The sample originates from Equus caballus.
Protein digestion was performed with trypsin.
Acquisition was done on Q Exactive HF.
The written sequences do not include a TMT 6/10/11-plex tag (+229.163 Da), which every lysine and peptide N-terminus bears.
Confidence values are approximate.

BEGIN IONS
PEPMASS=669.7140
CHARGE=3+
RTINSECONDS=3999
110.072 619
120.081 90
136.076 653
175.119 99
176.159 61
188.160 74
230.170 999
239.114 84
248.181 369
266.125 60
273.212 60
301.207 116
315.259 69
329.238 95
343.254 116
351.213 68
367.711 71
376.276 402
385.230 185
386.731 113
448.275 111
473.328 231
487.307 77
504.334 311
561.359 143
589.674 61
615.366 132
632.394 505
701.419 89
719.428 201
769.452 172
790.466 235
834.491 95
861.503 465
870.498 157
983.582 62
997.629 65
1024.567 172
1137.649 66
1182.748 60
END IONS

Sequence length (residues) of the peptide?
The peptide has 14 residues.

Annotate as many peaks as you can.
110.072 -> H immonium, 120.081 -> F immonium, 136.076 -> Y immonium, 230.170 -> intact tag, 239.114 -> int. TH, 266.125 -> int. HQ, 273.212 -> a1, 301.207 -> b1, 376.276 -> y1, 385.230 -> y4++, 448.275 -> b2, 487.307 -> y2-NH3, 504.334 -> y2, 561.359 -> b3, 615.366 -> y3-NH3, 632.394 -> b4, 701.419 -> b5-H2O, 719.428 -> b5, 769.452 -> y4, 790.466 -> b6, 861.503 -> b7, 870.498 -> y5, 983.582 -> y6, 1024.567 -> b8, 1137.649 -> b9

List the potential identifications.
AFLASAAYLTHQQK [99%]

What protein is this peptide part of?
NADH dehydrogenase [ubiquinone] 1 beta subcomplex subunit 9 (NDUFB9, F7CIH7), residues 2 to 15.

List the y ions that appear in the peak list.
y1, y2, y4, y5 and y6.

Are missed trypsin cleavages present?
Zero missed sites.

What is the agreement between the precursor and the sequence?
The deviation from the calculated m/z of 669.7191 is -7.6 ppm.